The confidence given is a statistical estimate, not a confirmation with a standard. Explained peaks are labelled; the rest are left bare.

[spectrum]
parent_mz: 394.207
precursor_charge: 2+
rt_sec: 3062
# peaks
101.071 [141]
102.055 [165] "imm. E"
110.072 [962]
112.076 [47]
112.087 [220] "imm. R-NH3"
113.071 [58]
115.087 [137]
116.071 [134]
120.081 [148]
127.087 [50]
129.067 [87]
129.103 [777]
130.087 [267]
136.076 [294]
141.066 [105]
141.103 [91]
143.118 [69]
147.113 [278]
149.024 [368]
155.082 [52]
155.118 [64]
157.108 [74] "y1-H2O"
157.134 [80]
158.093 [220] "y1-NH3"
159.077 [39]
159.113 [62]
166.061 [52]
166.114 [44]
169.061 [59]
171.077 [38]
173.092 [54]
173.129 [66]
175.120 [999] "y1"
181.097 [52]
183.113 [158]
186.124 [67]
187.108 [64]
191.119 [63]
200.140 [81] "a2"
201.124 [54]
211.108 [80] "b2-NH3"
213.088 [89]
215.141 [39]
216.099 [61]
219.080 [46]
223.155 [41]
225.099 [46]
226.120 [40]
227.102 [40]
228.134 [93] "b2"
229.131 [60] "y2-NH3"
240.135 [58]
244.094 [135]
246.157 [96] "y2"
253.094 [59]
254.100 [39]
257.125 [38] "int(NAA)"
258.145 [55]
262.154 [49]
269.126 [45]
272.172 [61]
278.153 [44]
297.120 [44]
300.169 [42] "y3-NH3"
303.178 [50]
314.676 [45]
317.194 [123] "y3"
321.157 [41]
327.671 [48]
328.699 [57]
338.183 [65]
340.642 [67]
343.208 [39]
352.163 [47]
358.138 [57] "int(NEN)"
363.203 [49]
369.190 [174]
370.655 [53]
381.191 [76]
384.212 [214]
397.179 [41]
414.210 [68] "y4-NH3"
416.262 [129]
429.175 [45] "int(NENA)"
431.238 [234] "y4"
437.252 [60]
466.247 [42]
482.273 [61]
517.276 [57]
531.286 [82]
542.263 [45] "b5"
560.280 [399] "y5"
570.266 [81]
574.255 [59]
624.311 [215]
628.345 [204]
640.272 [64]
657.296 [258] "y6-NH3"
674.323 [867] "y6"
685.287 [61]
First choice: INENAAR (confident)
Calculated monoisotopic mass: 786.3984 Da
Cleavages seen: 6 of 6
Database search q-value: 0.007
Neutral mass: 786.399 Da

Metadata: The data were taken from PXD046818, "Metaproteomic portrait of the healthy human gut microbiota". Re-analysis of ten public label-free fecal metaproteomics datasets from healthy adults across several countries, aiming to define core and variable gut microbial functions and taxon contributions to metabolic pathways. Results are rank-based or averaged across datasets because preparation and analytical methods differ. Conditions of this sample: organism: human gut metagenome; material: feces; clinical group: healthy. The protease used was trypsin. How were the spectra acquired? On orbitrap, using HCD.